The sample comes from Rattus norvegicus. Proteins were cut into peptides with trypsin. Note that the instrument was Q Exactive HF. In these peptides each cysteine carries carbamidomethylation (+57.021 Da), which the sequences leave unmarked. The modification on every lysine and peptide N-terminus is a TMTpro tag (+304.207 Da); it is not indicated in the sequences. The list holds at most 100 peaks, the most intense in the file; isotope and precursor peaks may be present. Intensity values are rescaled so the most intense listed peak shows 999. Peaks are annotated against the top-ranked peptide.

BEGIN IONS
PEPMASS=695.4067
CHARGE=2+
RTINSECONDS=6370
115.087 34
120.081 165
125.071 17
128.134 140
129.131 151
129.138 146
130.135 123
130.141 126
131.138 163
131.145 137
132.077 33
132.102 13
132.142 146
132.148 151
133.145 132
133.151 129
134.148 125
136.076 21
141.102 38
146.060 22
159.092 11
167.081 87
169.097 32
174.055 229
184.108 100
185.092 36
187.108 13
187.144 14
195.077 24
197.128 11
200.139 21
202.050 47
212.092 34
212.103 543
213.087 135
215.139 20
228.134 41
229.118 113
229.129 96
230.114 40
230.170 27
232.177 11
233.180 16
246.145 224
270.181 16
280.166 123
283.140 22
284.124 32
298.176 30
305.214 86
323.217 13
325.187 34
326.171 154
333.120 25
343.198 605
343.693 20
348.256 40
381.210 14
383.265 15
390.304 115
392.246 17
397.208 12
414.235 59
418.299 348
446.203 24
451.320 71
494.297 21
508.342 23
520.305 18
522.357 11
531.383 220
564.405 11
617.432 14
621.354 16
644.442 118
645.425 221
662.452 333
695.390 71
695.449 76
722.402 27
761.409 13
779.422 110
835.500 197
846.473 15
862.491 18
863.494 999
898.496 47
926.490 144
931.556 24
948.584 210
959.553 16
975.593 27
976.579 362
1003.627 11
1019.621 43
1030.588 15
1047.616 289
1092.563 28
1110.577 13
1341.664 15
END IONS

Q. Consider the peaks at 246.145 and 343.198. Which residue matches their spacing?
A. Gap of 97.053 observed, consistent with residue mass 97.053 for proline (P).

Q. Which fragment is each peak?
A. 246.145 = y2, 343.198 = y3, 414.235 = y4, 418.299 = b1, 531.383 = b2, 645.425 = b3, 863.494 = b4, 976.579 = b5, 1047.616 = b6, 228.134 = y2-H2O, 229.118 = y2-NH3, 325.187 = y3-H2O, 326.171 = y3-NH3, 397.208 = y4-NH3, 846.473 = b4-NH3, 959.553 = b5-NH3, 1030.588 = b6-NH3, 390.304 = a1, 617.432 = a3, 835.500 = a4, 948.584 = a5, 1019.621 = a6, 141.102 = internal AP-CO, 169.097 = internal AP, 184.108 = internal PN-CO, 212.103 = internal PN, 283.140 = internal APN, 333.120 = internal NW[+31.9898], 446.203 = internal LNW[+31.9898], 159.092 = imm. W, 305.214 = cleaved tag, 128.134 = tag reporter, 129.131 = tag reporter, 129.138 = tag reporter, 130.135 = tag reporter, 130.141 = tag reporter, 131.138 = tag reporter, 131.145 = tag reporter, 132.142 = tag reporter, 132.148 = tag reporter, 133.145 = tag reporter, 133.151 = tag reporter, 134.148 = tag reporter

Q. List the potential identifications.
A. ILNW[+31.9898]IAPNL - probable

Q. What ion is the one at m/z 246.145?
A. You are looking at y2 at m/z 246.145, which corresponds to the last 2 residues (NL), charge 1+.

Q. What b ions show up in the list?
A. b1, b2, b3, b4, b5 and b6.

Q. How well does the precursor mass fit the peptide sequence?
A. Expected m/z 695.4067; deviation 0.0 ppm.